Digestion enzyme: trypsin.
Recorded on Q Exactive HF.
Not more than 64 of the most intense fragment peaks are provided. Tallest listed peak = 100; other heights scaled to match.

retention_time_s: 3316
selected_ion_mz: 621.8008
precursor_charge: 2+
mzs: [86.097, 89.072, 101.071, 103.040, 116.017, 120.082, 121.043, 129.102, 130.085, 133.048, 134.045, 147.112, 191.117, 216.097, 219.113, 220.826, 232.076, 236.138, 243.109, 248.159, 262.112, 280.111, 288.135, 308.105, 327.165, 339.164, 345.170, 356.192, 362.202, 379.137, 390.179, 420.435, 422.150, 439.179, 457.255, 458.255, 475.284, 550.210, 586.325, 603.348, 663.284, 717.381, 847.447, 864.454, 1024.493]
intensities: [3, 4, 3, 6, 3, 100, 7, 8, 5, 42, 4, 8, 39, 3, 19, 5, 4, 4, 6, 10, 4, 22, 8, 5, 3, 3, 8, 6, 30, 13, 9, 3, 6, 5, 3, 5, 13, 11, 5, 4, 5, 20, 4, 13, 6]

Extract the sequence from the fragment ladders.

Charge 2+ and m/z 621.8008 put the neutral mass of the precursor at 1241.587 Da.

From a start of water plus a proton (19.018), the y ions read from the C-terminal end:
y1 147.112: +128.094 = K
y2 248.159: +101.047 = T
y3 362.202: +114.043 = N
y4 475.284: +113.082 = L/I
y5 603.348: +128.064 = Q
y6 717.381: +114.033 = N
y7 864.454: +147.073 = F
y8 1024.493: +160.039 = C(+57.02)
MH+ minus the last y ion: 218.10 = a gap that fits A + F (order open)

b-ion ladder, read starting at the N-terminus, from a single proton (1.007):
b2 219.113: +218.106 = a gap that fits A + F (order open)
b3 379.137: +160.024 = C(+57.02)

Partial sequence: (218.106 Da)C(cam)FNQLNTK. Read L as L or I.

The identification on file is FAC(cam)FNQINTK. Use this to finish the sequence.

The gap of 218.106 is FA, calculated 218.106.
Calculated mass 1241.586 Da; observed 1241.587 Da.

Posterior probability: 0.99
Fragment matches: y1 (147.112) | y2 (248.159) | y3 (362.202) | y4 (475.284) | y5 (603.348) | y6 (717.381) | y7 (864.454) | y8 (1024.493) | b2 (219.113) | b3 (379.137) | y1-H2O (129.102) | y1-NH3 (130.085) | y3-NH3 (345.170) | y4-NH3 (458.255) | y5-NH3 (586.325) | a2 (191.117) | int(NT) (216.097) | int(NQ) (243.109) | int(C(cam)F-CO) (280.111) | int(C(cam)F) (308.105) | int(NQI) (356.192) | int(C(cam)FN) (422.150) | L/I immonium (86.097) | Q immonium (101.071) | F immonium (120.082)